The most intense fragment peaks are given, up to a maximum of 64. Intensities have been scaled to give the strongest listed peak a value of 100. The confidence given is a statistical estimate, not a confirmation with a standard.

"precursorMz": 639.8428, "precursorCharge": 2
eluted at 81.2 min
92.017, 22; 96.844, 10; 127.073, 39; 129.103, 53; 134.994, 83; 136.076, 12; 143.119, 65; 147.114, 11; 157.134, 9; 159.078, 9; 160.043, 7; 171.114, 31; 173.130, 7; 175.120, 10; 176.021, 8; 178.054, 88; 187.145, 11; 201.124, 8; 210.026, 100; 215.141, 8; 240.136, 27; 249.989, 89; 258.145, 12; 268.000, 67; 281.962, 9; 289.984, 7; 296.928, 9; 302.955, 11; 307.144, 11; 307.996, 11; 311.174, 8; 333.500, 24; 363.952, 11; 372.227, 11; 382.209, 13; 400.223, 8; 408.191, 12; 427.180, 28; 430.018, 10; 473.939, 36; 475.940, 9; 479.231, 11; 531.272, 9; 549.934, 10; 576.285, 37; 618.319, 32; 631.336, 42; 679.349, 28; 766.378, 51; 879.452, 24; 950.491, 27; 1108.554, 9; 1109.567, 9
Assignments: y1 at 147.114, y2 at 307.144, y3 at 408.191, y4 at 479.231, y6 at 679.349, y7 at 766.378, y8 at 879.452, y9 at 950.491, y11 at 1108.554, b2 at 171.114, b3 at 258.145, b5 at 400.223, y1-H2O at 129.103, b3-H2O at 240.136, b4-H2O at 311.174, b5-H2O at 382.209, a2 at 143.119, a5 at 372.227, prec-NH3++ at 631.336, y11 13C at 1109.567
What it could be:
  GISAALSSIATC[Carbamidomethyl]K - 0.99
Chemical formula: C53H95N15O19S; Calculated mass: 1277.6649 Da; Precursor error: +4.8 ppm; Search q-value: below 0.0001; Precursor neutral mass: 1277.671 Da

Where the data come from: The proteins had been digested by trypsin. Measured on Q Exactive.